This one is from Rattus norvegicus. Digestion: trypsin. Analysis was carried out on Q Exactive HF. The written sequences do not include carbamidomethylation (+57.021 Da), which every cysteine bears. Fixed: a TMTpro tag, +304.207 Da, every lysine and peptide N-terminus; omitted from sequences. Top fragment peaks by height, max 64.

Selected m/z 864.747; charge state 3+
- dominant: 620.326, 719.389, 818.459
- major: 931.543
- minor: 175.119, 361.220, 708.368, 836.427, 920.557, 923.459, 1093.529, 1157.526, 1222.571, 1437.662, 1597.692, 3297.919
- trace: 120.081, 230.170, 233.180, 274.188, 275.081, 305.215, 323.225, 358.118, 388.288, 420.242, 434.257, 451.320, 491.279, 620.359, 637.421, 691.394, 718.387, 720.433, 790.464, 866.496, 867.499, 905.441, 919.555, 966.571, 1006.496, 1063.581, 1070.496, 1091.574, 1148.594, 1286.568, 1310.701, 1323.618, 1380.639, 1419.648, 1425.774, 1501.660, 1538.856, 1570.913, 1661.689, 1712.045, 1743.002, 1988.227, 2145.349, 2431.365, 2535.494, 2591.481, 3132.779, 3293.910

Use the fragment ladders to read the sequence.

Precursor m/z 864.747 at 3+ works out to 2591.219 Da neutral mass.

Beginning at water plus a proton (19.018), read the y ions from the C-terminus:
y1 175.119: +156.101 = R
y2 274.188: +99.069 = V
y3 361.220: +87.032 = S
y ion 708.368: +347.148 = unidentified residues
y ion 836.427: +128.059 = Q
y ion 923.459: +87.032 = S
y ion 1070.496: +147.037 = M(+15.99)
y ion 1157.526: +87.030 = S
y ion 1286.568: +129.042 = E
y ion 1501.660: +215.092 = tentatively N + T, or Q + S, order unknown
y ion 1661.689: +160.029 = C(+57.02)
Remaining mass between the last y ion and MH+: 930.54 = unidentified residues

b series (read from the N-terminus; start 1.007, a proton):
b1 420.242: +419.235 = D with the terminal +304.21
b2 491.279: +71.037 = A
b3 620.326: +129.047 = E
b4 719.389: +99.063 = V
b5 818.459: +99.070 = V
b6 931.543: +113.084 = L/I
b7 1091.574: +160.031 = C(+57.02)
b8 1148.594: +57.020 = G

Between the cleavages of b 1148.594 and y 1286.568, by the precursor mass: 158.07 = tentatively A + S, or G + T, order unknown

So far the sequence reads DAEVVLCG<158.07>ESM(+15.99)SQ<347.148>SVR, with masses in place of the unread parts. L = Leu or Ile.

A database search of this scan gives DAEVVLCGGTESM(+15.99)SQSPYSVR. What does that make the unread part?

Gap 158.07 -> GT (158.069)
Gap 347.148 -> SPY (347.148)
The peptide's calculated mass is 2591.217 Da.

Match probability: 0.99
Labelled peaks:
175.119 → y1
274.188 → y2
275.081 → internal-CGG
305.215 → whole tag
361.220 → y3
420.242 → b1
491.279 → b2
620.326 → b3
691.394 → a4
708.368 → y6
719.389 → b4
790.464 → a5
818.459 → b5
836.427 → y7
905.441 → y8-H2O
923.459 → y8
931.543 → b6
1006.496 → y9-CH4SO
1063.581 → a7
1070.496 → y9
1091.574 → b7
1093.529 → y10-CH4SO
1148.594 → b8
1157.526 → y10
1222.571 → y11-CH4SO
1286.568 → y11
1323.618 → y12-CH4SO
1380.639 → y13-CH4SO
1437.662 → y14-CH4SO
1501.660 → y14
1597.692 → y15-CH4SO
1661.689 → y15
Apparently also in the isolation window: ESVVFVQTDKPVYKPGQSVK, 4+, precursor 863.76. Ions: y1 451.320, b3 620.359, y3 637.421, b5 866.496, y6 919.555